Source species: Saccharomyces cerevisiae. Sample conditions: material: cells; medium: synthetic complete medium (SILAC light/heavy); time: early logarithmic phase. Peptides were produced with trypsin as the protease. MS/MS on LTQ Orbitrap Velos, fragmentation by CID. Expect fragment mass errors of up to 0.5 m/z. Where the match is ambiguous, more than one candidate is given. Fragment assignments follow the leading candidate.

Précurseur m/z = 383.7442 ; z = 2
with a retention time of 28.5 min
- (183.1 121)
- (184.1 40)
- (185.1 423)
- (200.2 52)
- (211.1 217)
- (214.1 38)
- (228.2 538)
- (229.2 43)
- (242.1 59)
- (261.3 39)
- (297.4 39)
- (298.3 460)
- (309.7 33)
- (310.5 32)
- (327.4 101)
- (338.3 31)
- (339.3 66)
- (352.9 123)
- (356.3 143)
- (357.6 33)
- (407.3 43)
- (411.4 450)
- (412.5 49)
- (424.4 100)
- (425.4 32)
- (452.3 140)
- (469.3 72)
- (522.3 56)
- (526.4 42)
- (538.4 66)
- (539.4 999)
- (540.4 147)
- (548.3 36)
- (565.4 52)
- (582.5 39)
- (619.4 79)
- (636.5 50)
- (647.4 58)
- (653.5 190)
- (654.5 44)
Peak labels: y1 185.1; a3 214.1; b3 242.1; y2 298.3; b4-18 338.3; b4-17 339.3; b4 356.3; y3 411.4; y3 isotope 412.5; b5-17 452.3; b5 469.3; b6-17 565.4; b6 582.5
Rank 1: VAANLLR(+10)
Match confidence: 95%
Formula: C27[13C]6H61N7[15N]4O9
Monoisotopic mass: 765.4736 Da
Cleavages seen: 4 of 6
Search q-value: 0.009
Protein's organism: Saccharomyces cerevisiae
Neutral mass: 765.474 Da
Order taken from the database: V1-A3